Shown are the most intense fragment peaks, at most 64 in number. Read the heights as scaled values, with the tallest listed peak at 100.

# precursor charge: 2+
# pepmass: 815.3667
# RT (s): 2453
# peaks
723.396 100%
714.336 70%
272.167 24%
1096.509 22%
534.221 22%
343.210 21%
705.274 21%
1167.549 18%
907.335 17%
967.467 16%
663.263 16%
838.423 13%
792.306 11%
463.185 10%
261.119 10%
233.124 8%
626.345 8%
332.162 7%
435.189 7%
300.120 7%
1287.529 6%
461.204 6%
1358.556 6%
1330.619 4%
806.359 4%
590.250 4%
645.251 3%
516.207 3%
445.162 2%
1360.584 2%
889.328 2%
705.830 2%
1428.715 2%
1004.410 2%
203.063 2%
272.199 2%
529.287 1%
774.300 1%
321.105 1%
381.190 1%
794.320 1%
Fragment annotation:
* 343.210 = y3+
* 529.287 = y4+
* 626.345 = y5+
* 723.396 = y6+
* 838.423 = y7+
* 967.467 = y8+
* 1096.509 = y9+
* 1167.549 = y10+
* 1330.619 = y11+
* 714.336 = y12++
* 300.120 = b3+
* 463.185 = b4+
* 534.221 = b5+
* 663.263 = b6+
* 792.306 = b7+
* 907.335 = b8+
* 1287.529 = b11+
* 1358.556 = b12+
* 516.207 = b5-H2O+
* 645.251 = b6-H2O+
* 774.300 = b7-H2O+
* 889.328 = b8-H2O+
* 435.189 = a4+
* 806.359 = parent-H2O++
* 332.162 = internal-PYA
* 381.190 = internal-PPW
* 461.204 = internal-PYAE
* 590.250 = internal-PYAEE
* 705.274 = internal-PYAEED
Best hit: SDPYAEEDPPWAPR, very high
Modifications: none; Formula: C73H100N18O25; Calculated mass: 1628.7107 Da; Error: +5.0 ppm; Backbone bonds with an ion: 11 of 13; Source protein: Abl interactor 2 (ABI2, Q9NYB9); Species: Homo sapiens; Neutral mass: 1628.719 Da

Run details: Material from Homo sapiens was analysed. Fragmented using HCD.